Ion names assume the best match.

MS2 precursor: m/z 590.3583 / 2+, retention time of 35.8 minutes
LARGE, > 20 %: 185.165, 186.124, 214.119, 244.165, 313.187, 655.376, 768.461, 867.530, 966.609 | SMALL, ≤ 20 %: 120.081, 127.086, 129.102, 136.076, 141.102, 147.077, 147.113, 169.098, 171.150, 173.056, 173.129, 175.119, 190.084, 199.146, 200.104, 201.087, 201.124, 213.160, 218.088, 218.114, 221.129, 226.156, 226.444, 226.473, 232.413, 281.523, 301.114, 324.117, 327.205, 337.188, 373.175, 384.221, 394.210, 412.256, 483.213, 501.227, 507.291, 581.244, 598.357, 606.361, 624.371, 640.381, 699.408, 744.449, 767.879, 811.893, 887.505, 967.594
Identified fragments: 147.113 (y1), 244.165 (y2), 598.357 (y6), 655.376 (y7), 768.461 (y8), 867.530 (y9), 214.119 (b2), 313.187 (b3), 412.256 (b4), 129.102 (y1-H2O), 226.156 (y2-H2O), 186.124 (a2), 171.150 (internal VV-CO), 173.129 (internal SI-CO), 185.165 (internal VL-CO), 199.146 (internal VV), 201.124 (internal SI), 213.160 (internal VL)
First choice: NVVVLGPGSIPK
Confidence in the match: confident
Mass error: -0.2 ppm; Matched intensity: 61%; Cleavages seen: 7 of 11; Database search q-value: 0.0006; Order not shown by the fragments: N1-V2, P7-I10

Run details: Recorded for this sample: organism: Mycobacterium smegmatis; material: cell lysate immunoprecipitate; treatment: anti-FLAG pull-down; time: 12 h growth. Proteolysis: trypsin. Acquired on orbitrap with HCD.